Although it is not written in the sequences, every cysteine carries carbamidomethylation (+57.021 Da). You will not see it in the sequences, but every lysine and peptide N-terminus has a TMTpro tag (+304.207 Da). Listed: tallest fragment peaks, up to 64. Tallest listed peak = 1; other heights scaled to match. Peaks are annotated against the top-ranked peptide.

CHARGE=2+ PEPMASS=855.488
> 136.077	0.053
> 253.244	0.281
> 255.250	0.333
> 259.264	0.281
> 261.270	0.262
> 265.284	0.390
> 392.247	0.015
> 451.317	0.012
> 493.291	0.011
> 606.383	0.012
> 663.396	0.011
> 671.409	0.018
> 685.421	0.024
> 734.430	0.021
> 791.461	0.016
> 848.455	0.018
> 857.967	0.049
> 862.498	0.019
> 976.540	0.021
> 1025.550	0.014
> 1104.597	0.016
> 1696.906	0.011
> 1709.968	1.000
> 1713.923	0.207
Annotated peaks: precursor at 1709.968 | Y immonium at 136.077 | y3 at 685.421 | b5 at 734.430 | y6 at 976.540 | b7 at 862.498 | y8 at 1104.597 | b6 at 791.461 | b1 at 392.247 | b8 at 1025.550 | b3 at 606.383 | y1 at 451.317 | b4 at 663.396 | b2 at 493.291
Putative peptide: STIGAGAYAYK (0.90)
Monoisotopic mass: 1708.9645 Da
Matched intensity: 40%
Bonds covered: 9 of 10

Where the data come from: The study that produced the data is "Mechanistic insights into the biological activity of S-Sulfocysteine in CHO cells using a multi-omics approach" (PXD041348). The sample derives from Cricetulus griseus. Digestion was done with trypsin. The peptides were measured on timsTOF Pro.